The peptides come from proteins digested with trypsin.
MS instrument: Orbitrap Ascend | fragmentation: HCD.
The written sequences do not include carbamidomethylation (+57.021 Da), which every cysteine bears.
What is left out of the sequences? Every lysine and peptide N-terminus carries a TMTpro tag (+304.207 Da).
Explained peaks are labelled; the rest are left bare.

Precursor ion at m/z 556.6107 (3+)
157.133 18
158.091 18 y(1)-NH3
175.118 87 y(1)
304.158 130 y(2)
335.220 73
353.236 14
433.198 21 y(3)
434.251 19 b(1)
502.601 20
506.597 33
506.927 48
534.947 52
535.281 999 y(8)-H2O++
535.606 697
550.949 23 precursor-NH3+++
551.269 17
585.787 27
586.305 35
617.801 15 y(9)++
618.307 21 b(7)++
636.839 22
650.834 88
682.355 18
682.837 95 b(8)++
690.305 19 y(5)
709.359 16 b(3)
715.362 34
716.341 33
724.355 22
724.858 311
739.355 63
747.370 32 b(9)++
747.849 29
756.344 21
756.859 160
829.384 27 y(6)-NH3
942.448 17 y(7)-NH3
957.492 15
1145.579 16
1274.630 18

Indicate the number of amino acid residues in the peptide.
It has 10 residues.

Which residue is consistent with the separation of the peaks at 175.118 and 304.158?
Gap 129.040: glutamate (E), residue mass 129.043.

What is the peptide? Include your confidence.
EM[+15.9949]QLRQEEER - 0.99